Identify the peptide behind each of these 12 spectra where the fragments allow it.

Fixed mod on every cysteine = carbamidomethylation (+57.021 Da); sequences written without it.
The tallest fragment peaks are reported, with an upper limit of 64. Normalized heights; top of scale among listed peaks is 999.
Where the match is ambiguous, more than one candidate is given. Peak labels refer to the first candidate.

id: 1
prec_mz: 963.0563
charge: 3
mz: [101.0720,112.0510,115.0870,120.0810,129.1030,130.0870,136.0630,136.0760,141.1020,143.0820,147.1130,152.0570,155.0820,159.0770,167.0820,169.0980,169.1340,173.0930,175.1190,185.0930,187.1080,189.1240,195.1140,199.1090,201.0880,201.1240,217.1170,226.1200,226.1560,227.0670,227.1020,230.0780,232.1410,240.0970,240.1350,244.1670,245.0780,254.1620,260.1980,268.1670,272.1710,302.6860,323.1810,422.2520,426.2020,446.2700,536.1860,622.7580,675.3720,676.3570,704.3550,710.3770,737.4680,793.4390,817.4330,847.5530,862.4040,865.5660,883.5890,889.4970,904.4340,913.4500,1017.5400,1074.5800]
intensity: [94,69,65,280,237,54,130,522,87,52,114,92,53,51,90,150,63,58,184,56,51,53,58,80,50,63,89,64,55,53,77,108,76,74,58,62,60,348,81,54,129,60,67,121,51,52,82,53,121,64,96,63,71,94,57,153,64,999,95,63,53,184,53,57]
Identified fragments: {"101.0720": "imm(Q)", "120.0810": "imm(F)", "129.1030": "y1-H2O", "130.0870": "y1-NH3", "141.1020": "b3-H2O 2+", "147.1130": "y1", "169.0980": "b2-NH3", "260.1980": "y2", "446.2700": "b4", "675.3720": "y7", "862.4040": "b8", "889.4970": "y9", "1017.5400": "y11", "1074.5800": "y12"}
Top candidate: KGLFDDDAS(+79.97)S(+79.97)EDEQDGGATLGTAADLK isolated at M+1 (80%); else KGLFDDDAS(+79.97)S(+79.97)EDEQ(+0.98)DGGATLGTAADLK (5%)
Taxon: Neurospora crassa

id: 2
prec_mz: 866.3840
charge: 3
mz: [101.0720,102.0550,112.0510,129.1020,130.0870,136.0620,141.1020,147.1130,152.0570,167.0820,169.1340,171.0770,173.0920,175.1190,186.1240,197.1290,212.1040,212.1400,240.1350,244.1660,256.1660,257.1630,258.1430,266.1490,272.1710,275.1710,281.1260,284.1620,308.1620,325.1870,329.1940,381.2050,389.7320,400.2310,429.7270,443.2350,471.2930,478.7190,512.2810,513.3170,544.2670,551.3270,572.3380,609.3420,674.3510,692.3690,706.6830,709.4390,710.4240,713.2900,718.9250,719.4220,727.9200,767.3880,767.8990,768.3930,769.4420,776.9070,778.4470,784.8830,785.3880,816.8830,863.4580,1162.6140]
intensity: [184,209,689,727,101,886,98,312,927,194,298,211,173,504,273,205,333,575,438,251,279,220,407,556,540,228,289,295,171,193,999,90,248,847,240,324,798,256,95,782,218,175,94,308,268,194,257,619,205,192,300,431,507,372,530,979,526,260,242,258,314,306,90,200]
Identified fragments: {"101.0720": "imm(Q)", "129.1020": "y1-H2O", "130.0870": "y1-NH3", "147.1130": "y1", "171.0770": "b2-H3PO4", "257.1630": "y2-H2O", "258.1430": "y2-NH3", "275.1710": "y2", "284.1620": "b3-H3PO4", "471.2930": "y4", "572.3380": "y5", "863.4580": "y7", "1162.6140": "y10"}
Top candidate: TS(+79.97)LPPASAGKT(+79.97)PS(+79.97)PTTYQTPVQK (35%); else TS(+79.97)LPPAS(+79.97)AGKTPS(+79.97)PTTYQTPVQK (15%); else T(+79.97)SLPPASAGKT(+79.97)PS(+79.97)PTTYQTPVQK (10%); else TS(+79.97)LPPAS(+79.97)AGKT(+79.97)PSPTTYQTPVQK (10%)

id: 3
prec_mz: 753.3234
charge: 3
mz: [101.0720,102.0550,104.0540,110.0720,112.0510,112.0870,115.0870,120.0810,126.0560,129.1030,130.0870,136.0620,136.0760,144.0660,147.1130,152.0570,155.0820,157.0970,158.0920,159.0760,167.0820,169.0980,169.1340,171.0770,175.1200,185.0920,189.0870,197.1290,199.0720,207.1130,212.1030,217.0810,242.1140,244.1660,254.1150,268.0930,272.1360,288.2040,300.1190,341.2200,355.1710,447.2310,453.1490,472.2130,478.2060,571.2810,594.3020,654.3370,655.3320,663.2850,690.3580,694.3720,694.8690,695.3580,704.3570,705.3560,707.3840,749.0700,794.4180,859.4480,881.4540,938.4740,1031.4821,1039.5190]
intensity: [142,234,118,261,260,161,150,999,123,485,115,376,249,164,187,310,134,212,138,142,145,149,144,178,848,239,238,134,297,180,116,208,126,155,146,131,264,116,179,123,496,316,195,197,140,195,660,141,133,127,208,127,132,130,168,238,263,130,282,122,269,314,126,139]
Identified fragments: {"102.0550": "imm(E)", "112.0870": "imm(R-NH3)", "120.0810": "imm(F)", "158.0920": "y1-NH3", "175.1200": "y1", "272.1360": "b2", "355.1710": "b3-H3PO4", "447.2310": "y4", "453.1490": "b3", "594.3020": "y5", "663.2850": "b5", "690.3580": "y6-NH3", "707.3840": "y6", "794.4180": "y7", "881.4540": "y8", "938.4740": "y9", "1039.5190": "y10"}
Top candidate: RDT(+79.97)PLS(+79.97)ATSETGSSLFSNAR isolated at M+1 (35%); else RDT(+79.97)PLSAT(+79.97)SETGSSLFSNAR isolated at M+1 (35%); else RDT(+79.97)PLSATS(+79.97)ETGSSLFSNAR isolated at M+1 (30%)
Taxon: Neurospora crassa

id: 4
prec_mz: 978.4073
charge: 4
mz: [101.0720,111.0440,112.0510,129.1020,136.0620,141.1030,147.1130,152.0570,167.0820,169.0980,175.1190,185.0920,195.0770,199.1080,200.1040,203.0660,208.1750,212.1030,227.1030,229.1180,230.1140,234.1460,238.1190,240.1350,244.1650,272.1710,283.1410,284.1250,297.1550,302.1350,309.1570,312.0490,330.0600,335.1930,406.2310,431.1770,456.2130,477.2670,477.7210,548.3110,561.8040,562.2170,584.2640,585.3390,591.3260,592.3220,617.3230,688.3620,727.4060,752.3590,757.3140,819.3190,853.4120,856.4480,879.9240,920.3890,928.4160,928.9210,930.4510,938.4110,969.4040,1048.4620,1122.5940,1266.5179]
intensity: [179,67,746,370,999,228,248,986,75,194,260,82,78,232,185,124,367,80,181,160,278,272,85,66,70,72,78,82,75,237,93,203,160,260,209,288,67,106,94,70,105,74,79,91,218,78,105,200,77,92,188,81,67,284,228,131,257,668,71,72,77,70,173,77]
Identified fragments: {"101.0720": "imm(Q)", "129.1020": "y1-H2O", "147.1130": "y1", "203.0660": "b2", "212.1030": "internal-ASA-H2O", "230.1140": "internal-ASA", "234.1460": "y2", "240.1350": "internal-PAA", "284.1250": "b3-H2O", "302.1350": "b3", "335.1930": "y3", "406.2310": "y4", "431.1770": "b4", "456.2130": "internal-PESAA", "477.2670": "y5", "477.7210": "y10 2+", "548.3110": "y6", "562.2170": "b5", "584.2640": "internal-PESAAQ", "617.3230": "y7-H3PO4", "688.3620": "y8-H3PO4", "819.3190": "b8", "856.4480": "y10-H3PO4"}
Top candidate: SDVEMADASAAQT(+79.97)PAPESAAQTQQTDDASPAAS(+79.97)AAATSK isolated at M+2 (45%); else SDVEMADAS(+79.97)AAQTPAPESAAQTQQTDDASPAAS(+79.97)AAATSK isolated at M+2 (20%); else SDVEMADASAAQTPAPESAAQTQQTDDAS(+79.97)PAAS(+79.97)AAATSK isolated at M+2 (15%)

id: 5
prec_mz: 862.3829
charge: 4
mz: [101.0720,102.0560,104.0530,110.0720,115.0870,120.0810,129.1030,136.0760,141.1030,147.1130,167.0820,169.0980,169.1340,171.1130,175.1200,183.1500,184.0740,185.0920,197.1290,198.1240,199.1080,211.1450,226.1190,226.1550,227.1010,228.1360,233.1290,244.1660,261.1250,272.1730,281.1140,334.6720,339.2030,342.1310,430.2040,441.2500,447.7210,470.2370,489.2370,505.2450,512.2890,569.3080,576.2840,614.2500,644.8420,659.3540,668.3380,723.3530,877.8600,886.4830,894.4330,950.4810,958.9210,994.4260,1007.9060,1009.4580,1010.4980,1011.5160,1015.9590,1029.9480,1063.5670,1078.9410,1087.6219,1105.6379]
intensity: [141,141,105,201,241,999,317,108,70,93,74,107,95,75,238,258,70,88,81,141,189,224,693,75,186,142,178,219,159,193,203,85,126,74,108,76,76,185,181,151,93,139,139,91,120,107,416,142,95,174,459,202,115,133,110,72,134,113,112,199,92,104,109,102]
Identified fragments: {"101.0720": "imm(Q)", "102.0560": "imm(E)", "104.0530": "imm(M)", "120.0810": "imm(F)", "129.1030": "y1-H2O", "147.1130": "y1", "226.1550": "y2-H2O", "228.1360": "internal-LGG", "244.1660": "y2", "339.2030": "internal-PQL", "430.2040": "b4", "441.2500": "y5-CH4SO", "505.2450": "y5", "576.2840": "y6", "614.2500": "b6-H3PO4", "644.8420": "y13 2+", "659.3540": "y7-CH4SO", "723.3530": "y7", "877.8600": "b17 2+", "886.4830": "y10-CH4SO", "950.4810": "y10", "958.9210": "b19-H3PO4 2+", "994.4260": "b20-H3PO4 2+", "1007.9060": "b19 2+", "1029.9480": "b21-H3PO4 2+", "1063.5670": "y11", "1078.9410": "b21 2+"}
Top candidate: ARSDS(+79.97)DVADRNQGGSTGMEAAPQLGGLFAGGM(+15.99)PK isolated at M+2 (60%); else ARSDSDVADRNQGGS(+79.97)TGMEAAPQLGGLFAGGM(+15.99)PK isolated at M+2 (10%); else ARSDS(+79.97)DVADRNQGGSTGMEAAPQ(+0.98)LGGLFAGGM(+15.99)PK isolated at M+1 (10%); else ARS(+79.97)DSDVADRNQGGSTGMEAAPQLGGLFAGGM(+15.99)PK isolated at M+2 (5%)
Taxon: Neurospora crassa

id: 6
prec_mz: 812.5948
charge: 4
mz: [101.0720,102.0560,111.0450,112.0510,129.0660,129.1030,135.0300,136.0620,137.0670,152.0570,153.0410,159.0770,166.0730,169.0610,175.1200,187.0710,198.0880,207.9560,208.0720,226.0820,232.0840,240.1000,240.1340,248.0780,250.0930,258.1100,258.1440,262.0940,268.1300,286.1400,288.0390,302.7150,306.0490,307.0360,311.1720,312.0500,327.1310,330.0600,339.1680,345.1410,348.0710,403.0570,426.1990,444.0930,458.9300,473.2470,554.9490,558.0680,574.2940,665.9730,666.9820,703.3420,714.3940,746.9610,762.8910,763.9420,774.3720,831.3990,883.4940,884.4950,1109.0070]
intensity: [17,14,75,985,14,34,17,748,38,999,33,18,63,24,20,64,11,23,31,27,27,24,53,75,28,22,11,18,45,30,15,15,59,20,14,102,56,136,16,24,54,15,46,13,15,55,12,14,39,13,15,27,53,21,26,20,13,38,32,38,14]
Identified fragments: {"101.0720": "imm(Q)", "102.0560": "a1", "159.0770": "a2", "169.0610": "b2-H2O", "175.1200": "y1", "187.0710": "b2", "258.1440": "a3", "268.1300": "b3-H2O", "286.1400": "b3", "339.1680": "b4-H2O", "426.1990": "b5-H2O", "473.2470": "y4", "574.2940": "y5", "703.3420": "y6", "774.3720": "y7", "831.3990": "y8", "1109.0070": "y22-NH3 2+"}
Top candidate: EGVASSGS(+79.97)QETGDAGRKSEDAGEEGAETPNSR isolated at M+2 (20%); else EGVAS(+79.97)SGSQETGDAGRKSEDAGEEGAETPNSR isolated at M+2 (20%); else EGVASSGSQETGDAGRKS(+79.97)EDAGEEGAETPNSR isolated at M+2 (20%); else EGVASS(+79.97)GSQETGDAGRKSEDAGEEGAETPNSR isolated at M+2 (15%)

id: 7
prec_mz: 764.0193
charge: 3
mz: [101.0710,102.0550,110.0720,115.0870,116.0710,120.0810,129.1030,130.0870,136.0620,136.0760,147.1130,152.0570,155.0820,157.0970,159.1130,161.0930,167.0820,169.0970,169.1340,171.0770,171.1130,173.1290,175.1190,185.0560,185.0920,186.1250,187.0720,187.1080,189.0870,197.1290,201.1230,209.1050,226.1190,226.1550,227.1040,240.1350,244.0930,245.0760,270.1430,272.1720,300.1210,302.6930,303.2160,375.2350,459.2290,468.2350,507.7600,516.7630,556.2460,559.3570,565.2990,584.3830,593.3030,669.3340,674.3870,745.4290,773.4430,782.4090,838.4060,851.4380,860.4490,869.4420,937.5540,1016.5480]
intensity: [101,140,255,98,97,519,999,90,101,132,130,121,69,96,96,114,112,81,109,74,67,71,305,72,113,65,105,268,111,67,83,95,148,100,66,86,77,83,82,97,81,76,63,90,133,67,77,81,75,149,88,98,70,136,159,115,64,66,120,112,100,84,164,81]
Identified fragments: {"101.0710": "imm(Q)", "136.0760": "imm(Y)", "175.1190": "y1", "375.2350": "y3", "556.2460": "b5-H3PO4", "559.3570": "y5", "669.3340": "b6-H3PO4", "674.3870": "y6", "745.4290": "y7", "782.4090": "b7-H3PO4", "860.4490": "y8", "869.4420": "b8-H3PO4"}
Top candidate: DRSQS(+79.97)LLSPSDYDADAISIR isolated at M+1 (50%); else DRS(+79.97)QSLLSPSDYDADAISIR isolated at M+1 (35%); else DRSQSLLS(+79.97)PSDYDADAISIR isolated at M+1 (15%)
Taxon: Neurospora crassa

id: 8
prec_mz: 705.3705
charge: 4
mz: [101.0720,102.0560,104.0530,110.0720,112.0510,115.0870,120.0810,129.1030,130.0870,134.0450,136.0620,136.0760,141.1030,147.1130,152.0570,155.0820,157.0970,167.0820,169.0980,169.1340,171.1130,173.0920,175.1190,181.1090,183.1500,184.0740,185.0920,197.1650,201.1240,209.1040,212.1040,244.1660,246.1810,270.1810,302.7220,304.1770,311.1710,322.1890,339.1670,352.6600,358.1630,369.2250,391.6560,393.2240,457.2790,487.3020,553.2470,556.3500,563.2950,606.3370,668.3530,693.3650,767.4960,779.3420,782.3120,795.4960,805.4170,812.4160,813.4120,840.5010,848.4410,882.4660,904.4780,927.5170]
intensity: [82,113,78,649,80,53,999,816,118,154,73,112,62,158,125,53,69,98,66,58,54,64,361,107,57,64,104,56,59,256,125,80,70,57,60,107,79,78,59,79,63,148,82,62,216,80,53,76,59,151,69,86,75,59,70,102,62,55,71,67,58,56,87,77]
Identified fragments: none made
Top candidate: unassigned

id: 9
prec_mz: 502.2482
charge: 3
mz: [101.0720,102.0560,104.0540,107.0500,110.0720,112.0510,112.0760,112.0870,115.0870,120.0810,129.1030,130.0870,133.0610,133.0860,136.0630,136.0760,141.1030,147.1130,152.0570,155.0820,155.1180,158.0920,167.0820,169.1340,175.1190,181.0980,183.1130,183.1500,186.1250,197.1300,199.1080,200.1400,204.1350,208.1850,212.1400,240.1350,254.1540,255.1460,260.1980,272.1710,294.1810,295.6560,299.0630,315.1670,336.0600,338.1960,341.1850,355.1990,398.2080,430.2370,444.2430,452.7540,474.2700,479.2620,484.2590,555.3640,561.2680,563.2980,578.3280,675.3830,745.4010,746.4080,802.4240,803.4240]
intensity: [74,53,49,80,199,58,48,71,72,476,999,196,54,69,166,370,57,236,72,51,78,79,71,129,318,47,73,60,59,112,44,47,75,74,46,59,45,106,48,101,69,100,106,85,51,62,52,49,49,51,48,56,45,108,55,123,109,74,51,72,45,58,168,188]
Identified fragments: {"101.0720": "imm(Q)", "120.0810": "imm(F)", "129.1030": "y1-H2O", "130.0870": "y1-NH3", "136.0760": "imm(Y)", "147.1130": "y1", "186.1250": "y2-H2O", "204.1350": "y2", "240.1350": "y4 2+", "315.1670": "y3-NH3", "338.1960": "y6 2+", "341.1850": "b4-H3PO4", "398.2080": "b5-H3PO4", "479.2620": "y4", "561.2680": "b6-H3PO4", "578.3280": "y5", "675.3830": "y6"}
Top candidate: S(+79.97)ATVGYVAPVFQGK isolated at M+1 (45%); else SAT(+79.97)VGYVAPVFQGK isolated at M+1 (40%)
Taxon: Neurospora crassa

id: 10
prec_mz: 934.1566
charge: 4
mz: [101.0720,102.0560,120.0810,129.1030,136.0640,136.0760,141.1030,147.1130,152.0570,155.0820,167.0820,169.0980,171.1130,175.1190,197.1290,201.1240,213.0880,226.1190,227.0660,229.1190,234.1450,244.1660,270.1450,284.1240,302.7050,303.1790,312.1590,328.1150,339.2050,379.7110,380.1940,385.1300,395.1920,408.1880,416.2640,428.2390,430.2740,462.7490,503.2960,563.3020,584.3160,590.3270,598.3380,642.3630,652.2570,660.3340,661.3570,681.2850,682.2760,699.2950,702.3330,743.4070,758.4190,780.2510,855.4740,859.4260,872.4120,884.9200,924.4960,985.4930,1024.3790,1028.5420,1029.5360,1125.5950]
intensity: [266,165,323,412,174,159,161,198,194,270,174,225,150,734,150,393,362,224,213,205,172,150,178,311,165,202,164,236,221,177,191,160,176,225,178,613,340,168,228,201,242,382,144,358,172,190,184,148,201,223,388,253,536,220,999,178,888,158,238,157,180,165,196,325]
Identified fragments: {"101.0720": "a1", "120.0810": "imm(F)", "175.1190": "y1", "303.1790": "y2", "328.1150": "internal-PDD", "379.7110": "y7 2+", "416.2640": "y3", "428.2390": "y8 2+", "462.7490": "y9-H3PO4 2+", "503.2960": "y4", "590.3270": "y5", "661.3570": "y6", "758.4190": "y7", "780.2510": "b6-NH3", "855.4740": "y8", "924.4960": "y9-H3PO4", "1024.3790": "b8-NH3"}
Top candidate: QRTDT(+79.97)DPFGPDDSLTGSAILGGAQDNS(+79.97)PPASSLQR isolated at M+2 (25%); else QRT(+79.97)DTDPFGPDDSLTGSAILGGAQDNS(+79.97)PPASSLQR isolated at M+2 (25%); else QRTDTDPFGPDDS(+79.97)LTGSAILGGAQDNS(+79.97)PPASSLQR isolated at M+2 (10%); else QRTDTDPFGPDDSLTGS(+79.97)AILGGAQDNS(+79.97)PPASSLQR isolated at M+2 (10%)

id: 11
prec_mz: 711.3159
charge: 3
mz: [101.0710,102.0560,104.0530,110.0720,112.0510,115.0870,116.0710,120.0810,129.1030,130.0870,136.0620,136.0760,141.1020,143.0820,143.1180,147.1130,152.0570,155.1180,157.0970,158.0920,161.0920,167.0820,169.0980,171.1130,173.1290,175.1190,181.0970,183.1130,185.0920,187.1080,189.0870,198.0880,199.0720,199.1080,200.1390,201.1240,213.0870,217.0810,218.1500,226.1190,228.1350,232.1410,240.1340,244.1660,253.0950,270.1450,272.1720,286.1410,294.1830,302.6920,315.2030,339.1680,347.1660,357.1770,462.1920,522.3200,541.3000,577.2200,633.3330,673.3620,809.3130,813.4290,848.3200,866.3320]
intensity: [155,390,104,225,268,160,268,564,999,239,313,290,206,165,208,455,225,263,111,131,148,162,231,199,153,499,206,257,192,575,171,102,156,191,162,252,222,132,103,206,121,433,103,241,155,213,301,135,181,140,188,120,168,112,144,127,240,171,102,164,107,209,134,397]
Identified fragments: {"102.0560": "imm(E)", "104.0530": "imm(M)", "158.0920": "y1-NH3", "173.1290": "a2", "175.1190": "y1", "183.1130": "b2-H2O", "201.1240": "b2", "232.1410": "y2", "270.1450": "b3-H2O", "286.1410": "internal-EVG", "347.1660": "y3", "357.1770": "b4-H2O", "462.1920": "y4", "541.3000": "b6-H2O", "577.2200": "y5", "809.3130": "y7", "848.3200": "y8-H2O", "866.3320": "y8"}
Top candidate: SISSLAPTIS(+79.97)EVGTMDDDGR isolated at M+1 (40%); else SIS(+79.97)SLAPTISEVGTMDDDGR isolated at M+1 (20%); else SISSLAPT(+79.97)ISEVGTMDDDGR isolated at M+1 (10%); else SISS(+79.97)LAPTISEVGTMDDDGR isolated at M+1 (10%)

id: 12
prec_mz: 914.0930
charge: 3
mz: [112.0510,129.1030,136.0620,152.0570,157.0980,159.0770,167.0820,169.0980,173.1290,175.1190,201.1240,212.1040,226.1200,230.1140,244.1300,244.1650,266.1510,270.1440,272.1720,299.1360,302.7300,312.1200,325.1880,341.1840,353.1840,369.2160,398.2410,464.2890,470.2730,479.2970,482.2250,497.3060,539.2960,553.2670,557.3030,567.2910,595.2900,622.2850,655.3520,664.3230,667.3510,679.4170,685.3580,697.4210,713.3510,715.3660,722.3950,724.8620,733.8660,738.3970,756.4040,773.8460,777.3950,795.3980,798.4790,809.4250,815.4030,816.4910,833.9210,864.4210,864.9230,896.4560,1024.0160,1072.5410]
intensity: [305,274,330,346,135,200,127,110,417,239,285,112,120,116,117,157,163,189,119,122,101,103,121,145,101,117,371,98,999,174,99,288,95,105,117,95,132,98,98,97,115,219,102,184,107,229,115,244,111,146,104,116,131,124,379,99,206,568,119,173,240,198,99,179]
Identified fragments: {"173.1290": "a2", "175.1190": "y1", "201.1240": "b2", "212.1040": "internal-SAA-H2O", "230.1140": "internal-SAA", "266.1510": "internal-PPA", "270.1440": "b3-H2O", "341.1840": "b4-H2O", "353.1840": "internal-SPPA", "470.2730": "y4", "482.2250": "internal-PPASE", "539.2960": "y5-H2O", "557.3030": "y5", "667.3510": "y6-H2O", "685.3580": "y6", "724.8620": "y15-H3PO4 2+", "738.3970": "y7-H2O", "756.4040": "y7", "773.8460": "y15 2+", "809.4250": "y8-H2O", "896.4560": "y9-H3PO4"}
Top candidate: SISAASAESSTISPPASEAS(+79.97)AAQSPPTR isolated at M+2 (60%); else SISAASAESSTISPPASEASAAQS(+79.97)PPTR isolated at M+2 (25%)
Taxon: Neurospora crassa

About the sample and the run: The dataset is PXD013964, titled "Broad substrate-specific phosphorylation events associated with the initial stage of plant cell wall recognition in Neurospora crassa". Sample organism: Neurospora crassa. Protease for the digest: trypsin. Instrument | Q Exactive.